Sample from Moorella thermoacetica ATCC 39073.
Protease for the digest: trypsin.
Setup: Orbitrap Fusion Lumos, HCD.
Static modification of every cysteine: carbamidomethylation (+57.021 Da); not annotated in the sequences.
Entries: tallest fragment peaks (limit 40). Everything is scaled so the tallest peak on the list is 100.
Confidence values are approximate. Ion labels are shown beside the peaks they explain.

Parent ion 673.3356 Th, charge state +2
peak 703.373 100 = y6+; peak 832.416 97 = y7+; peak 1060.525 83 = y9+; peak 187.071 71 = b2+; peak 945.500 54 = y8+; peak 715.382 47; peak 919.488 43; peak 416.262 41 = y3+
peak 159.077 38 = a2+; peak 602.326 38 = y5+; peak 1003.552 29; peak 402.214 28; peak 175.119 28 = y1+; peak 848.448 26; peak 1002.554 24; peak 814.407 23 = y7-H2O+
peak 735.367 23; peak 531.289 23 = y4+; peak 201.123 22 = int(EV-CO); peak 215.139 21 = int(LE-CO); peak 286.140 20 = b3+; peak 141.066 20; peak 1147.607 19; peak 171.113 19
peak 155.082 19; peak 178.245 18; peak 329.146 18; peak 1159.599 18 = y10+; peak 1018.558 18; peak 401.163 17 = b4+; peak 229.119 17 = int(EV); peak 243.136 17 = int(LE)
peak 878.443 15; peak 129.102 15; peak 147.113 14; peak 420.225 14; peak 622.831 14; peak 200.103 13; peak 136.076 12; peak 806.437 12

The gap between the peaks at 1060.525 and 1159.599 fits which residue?
Spacing 99.074 -> valine (V), residue mass 99.068.

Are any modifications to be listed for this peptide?
Modifications to report: none.

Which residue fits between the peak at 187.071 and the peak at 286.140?
The residue mass of valine (V) is 99.068, which matches the gap of 99.069.

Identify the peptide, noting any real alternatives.
GEVDLETADQLR
Reliability: 0.99
Also possible: none

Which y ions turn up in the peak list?
y1, y3, y4, y5, y6, y7, y8, y9 and y10.

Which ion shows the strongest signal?
The m/z 703.373 peak is y6+, meaning the last 6 residues (TADQLR), charge 1+.